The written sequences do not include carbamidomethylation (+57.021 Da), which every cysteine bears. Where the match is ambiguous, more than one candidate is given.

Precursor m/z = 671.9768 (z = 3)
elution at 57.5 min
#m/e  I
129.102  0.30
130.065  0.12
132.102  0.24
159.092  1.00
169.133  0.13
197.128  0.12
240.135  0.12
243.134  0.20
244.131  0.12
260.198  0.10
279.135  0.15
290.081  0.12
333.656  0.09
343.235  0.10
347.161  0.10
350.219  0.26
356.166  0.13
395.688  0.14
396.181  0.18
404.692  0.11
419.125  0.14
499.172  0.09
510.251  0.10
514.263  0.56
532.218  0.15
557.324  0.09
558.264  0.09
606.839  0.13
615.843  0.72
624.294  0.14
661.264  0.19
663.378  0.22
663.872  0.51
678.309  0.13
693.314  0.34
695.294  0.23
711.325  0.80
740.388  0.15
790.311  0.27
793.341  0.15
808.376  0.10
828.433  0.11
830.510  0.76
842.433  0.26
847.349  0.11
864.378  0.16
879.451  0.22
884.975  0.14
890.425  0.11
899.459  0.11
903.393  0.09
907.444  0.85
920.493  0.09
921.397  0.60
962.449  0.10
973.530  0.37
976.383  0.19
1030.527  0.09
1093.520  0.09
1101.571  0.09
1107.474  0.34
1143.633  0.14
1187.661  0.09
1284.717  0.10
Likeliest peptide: VIHCNSPVWGADKCEEL
Assignment confidence: very strong
Mods: only the fixed ones | Molecular formula: C86H132N24O28S2 | Theoretical neutral mass: 2012.9084 Da | Backbone bonds with an ion: 11 of 16 | Source protein: Core histone macro-H2A.1 (MACROH2A1, O75367) | Position in protein: 270-286 | Precursor neutral mass: 2012.909 Da
Annotation:
132.10: y(1)+
159.09: W immonium
169.13: internal-PV-CO
197.13: internal-PV
243.13: y(2)-H2O+
244.13: internal-DK
290.08: internal-CE
347.16: b(6)-H2O++
350.22: b(3)+
356.17: b(6)++
395.69: b(7)-H2O++
396.18: b(7)-NH3++
404.69: b(7)++
419.13: internal-CEE
499.17: internal-HCNS
510.25: b(4)+
624.29: b(5)+
678.31: y(5)+
693.31: b(6)-H2O+
711.33: b(6)+
793.34: y(6)+
808.38: b(7)+
847.35: y(7)-NH3+
864.38: y(7)+
879.45: a(8)+
890.43: b(8)-NH3+
903.39: y(8)-H2O+
907.44: b(8)+
921.40: y(8)+
1093.52: b(9)+
1107.47: y(9)+

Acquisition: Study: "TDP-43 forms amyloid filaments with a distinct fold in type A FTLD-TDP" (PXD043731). The sample is from Homo sapiens. The proteins had been digested by chymotrypsin. The mass spectrometer used was Orbitrap Eclipse, with HCD as the fragmentation method.